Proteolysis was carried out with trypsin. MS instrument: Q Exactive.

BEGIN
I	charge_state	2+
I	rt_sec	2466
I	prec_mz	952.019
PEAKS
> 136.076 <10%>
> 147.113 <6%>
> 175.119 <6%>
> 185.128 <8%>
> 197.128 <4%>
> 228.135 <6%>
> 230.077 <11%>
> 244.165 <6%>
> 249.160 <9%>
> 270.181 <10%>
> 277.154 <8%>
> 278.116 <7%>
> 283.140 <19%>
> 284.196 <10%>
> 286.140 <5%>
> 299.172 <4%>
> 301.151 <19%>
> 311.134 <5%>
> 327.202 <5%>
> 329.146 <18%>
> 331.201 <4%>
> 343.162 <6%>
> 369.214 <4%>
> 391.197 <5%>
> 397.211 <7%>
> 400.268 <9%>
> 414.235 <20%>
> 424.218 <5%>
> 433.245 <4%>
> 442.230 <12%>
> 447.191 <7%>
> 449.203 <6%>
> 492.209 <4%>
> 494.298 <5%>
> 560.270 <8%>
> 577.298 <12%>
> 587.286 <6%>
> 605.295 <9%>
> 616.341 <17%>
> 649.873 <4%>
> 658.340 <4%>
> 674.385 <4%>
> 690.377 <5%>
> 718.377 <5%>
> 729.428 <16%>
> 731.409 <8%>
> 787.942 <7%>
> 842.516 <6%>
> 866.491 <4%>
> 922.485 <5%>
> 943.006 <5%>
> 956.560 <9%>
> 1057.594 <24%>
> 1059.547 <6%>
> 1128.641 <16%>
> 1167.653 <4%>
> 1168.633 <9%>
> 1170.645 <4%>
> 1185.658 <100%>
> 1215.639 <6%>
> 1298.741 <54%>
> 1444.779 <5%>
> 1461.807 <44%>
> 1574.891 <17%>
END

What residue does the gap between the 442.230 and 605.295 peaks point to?
The observed gap, 163.065, agrees with the residue mass of tyrosine (Y), 163.063.

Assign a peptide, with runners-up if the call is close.
GDGVLYLGATNILSERPK
ID confidence: firm, 99%

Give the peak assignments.
y11 at 1185.658, y12 at 1298.741, y13 at 1461.807, y9 at 1057.594, a5 at 414.235, a4 at 301.151, b4 at 329.146, y5 at 616.341, y14 at 1574.891, y10 at 1128.641, y6 at 729.428, b5 at 442.230, a6 at 577.298, b3 at 230.077, internal GVL at 270.181, Imm-Y at 136.076, y8 at 956.560, y11-NH3 at 1168.633, b6 at 605.295, internal LY-CO at 249.160, y3 at 400.268, y13++ at 731.409, internal LY at 277.154, y14++ at 787.942, y2 at 244.165, y1 at 147.113, internal NI at 228.135, y7 at 842.516, b6-H2O at 587.286, parent-H2O++ at 943.006, b5-H2O at 424.218, b4-H2O at 311.134, b7 at 718.377, a7 at 690.377, y13-NH3 at 1444.779, internal GVLY at 433.245, y11-H2O at 1167.653, y12++ at 649.873

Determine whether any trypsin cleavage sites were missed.
It has none.

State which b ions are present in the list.
b3, b4, b5, b6 and b7.